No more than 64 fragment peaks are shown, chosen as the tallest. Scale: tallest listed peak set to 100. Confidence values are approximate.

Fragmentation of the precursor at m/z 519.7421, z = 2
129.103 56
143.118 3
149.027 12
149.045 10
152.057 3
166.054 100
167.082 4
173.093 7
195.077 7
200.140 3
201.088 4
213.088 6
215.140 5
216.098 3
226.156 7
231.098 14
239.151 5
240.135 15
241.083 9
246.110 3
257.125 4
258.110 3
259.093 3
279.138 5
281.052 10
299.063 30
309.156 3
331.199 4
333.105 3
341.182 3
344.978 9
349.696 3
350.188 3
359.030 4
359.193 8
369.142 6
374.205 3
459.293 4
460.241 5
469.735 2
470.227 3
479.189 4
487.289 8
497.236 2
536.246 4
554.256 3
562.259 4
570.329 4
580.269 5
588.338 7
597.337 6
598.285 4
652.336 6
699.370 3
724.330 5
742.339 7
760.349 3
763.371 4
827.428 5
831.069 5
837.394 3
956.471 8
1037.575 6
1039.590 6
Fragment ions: 166.054 [y1], 215.140 [y2-CH4SO], 231.098 [a2], 241.083 [b2-H2O], 246.110 [internal TSG], 259.093 [b2], 279.138 [y2], 359.193 [y4-CH4SO], 369.142 [b3-H2O], 374.205 [internal KTSG], 460.241 [y5-CH4SO], 497.236 [b4-H2O], 588.338 [y6-CH4SO], 598.285 [b5-H2O], 652.336 [y6], 742.339 [b7-H2O], 760.349 [b7], 763.371 [y7-NH3]
Candidate peptides:
1) EEQKTSGIM[+15.9949] [99%]
Modified residues: oxidation on M9 | Molecular formula: C41H71N11O18S | Monoisotopic mass: 1037.4699 Da | Precursor mass error: -0.3 ppm | Explained intensity: 39% | Backbone bonds with an ion: 4 of 8 | Protein's organism: Homo sapiens | Measured neutral mass: 1037.470 Da

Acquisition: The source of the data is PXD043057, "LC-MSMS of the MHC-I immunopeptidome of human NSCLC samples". Sample: Homo sapiens. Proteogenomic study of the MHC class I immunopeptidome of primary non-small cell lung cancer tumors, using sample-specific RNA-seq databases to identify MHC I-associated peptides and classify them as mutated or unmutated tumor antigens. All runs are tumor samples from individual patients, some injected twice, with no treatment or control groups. The sample: material: lung tumor tissue; clinical group: non-small cell lung carcinoma; extract: MHC class I immunoprecipitation (W6/32), eluted peptides. The peptides were not produced by a protease digestion step. Instrument used: orbitrap.